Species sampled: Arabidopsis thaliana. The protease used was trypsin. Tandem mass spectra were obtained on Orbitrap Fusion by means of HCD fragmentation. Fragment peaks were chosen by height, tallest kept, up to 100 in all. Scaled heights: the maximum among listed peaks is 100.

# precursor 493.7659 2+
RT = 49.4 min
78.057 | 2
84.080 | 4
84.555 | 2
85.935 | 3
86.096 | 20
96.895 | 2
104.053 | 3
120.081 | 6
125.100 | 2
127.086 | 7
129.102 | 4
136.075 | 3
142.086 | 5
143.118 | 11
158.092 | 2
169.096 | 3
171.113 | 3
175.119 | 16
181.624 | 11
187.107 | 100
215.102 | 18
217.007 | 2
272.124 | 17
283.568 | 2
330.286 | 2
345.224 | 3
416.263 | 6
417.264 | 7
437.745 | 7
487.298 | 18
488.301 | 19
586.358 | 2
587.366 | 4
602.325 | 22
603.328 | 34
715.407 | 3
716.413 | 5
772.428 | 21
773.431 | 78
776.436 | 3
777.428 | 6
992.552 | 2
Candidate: DVGLDAAAVR
Reliability: almost certain, 99%
Modified residues: none
Molecular formula: C41H71N13O15
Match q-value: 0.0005
Measured neutral mass: 985.517 Da
Termini: one end was not made by the enzyme
Ions assigned: 187.11 a2 | 602.33 y6 | 772.43 y8 | 86.10 L/I immonium | 487.30 y5 | 215.10 b2 | 272.12 b3 | 175.12 y1 | 143.12 int(GL-CO) | 416.26 y4 | 345.22 y3 | 715.41 y7 | 171.11 int(GL) | 158.09 y1-NH3